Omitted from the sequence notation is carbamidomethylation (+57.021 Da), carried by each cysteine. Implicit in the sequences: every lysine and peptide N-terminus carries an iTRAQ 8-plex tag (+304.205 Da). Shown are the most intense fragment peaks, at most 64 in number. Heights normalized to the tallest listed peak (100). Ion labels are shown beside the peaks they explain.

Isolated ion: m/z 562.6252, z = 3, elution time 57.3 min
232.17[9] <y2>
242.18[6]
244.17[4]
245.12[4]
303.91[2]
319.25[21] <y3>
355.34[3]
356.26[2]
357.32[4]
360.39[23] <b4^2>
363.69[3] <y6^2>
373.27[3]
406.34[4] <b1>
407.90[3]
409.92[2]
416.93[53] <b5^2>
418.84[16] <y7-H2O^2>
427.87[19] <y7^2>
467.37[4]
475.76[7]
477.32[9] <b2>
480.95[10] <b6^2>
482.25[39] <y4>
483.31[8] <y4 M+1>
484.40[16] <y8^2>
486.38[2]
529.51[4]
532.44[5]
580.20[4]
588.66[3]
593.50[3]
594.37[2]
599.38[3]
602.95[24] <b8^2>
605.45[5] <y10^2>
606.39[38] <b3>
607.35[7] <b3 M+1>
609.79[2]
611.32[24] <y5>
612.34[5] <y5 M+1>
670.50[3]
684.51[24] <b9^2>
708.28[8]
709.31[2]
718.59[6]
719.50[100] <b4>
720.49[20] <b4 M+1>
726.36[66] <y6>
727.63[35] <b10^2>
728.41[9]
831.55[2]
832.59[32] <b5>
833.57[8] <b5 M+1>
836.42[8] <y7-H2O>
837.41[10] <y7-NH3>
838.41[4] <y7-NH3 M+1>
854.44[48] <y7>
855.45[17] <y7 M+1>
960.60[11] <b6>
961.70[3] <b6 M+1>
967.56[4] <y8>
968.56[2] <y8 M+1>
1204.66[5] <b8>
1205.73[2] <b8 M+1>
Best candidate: TAELLQDEYSGR
Confidence: 99%
Competing matches: none
Modified residues: only the fixed ones
Formula: C65[13C]7H116N19[15N]O26
Error: -2.2 ppm
Matched intensity: 87%
Bond coverage: 10 of 11
From protein: Misato mitochondrial distribution and morphology regulator 1 (Msto1, A0A8I6AIT8)
Position in protein: 241-252
Measured neutral mass: 1684.854 Da

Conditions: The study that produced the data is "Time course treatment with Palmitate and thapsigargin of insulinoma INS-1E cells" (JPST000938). The sample is from Rattus rattus. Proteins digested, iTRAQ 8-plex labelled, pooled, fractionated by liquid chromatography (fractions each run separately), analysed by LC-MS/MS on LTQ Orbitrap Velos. Sample details: material: INS-1E insulinoma cells; strain: INS-1E. Cleavage enzyme: trypsin. Instrument: LTQ Orbitrap Velos (fragmentation by CID). The fragment scans are low resolution (about ±0.5 m/z).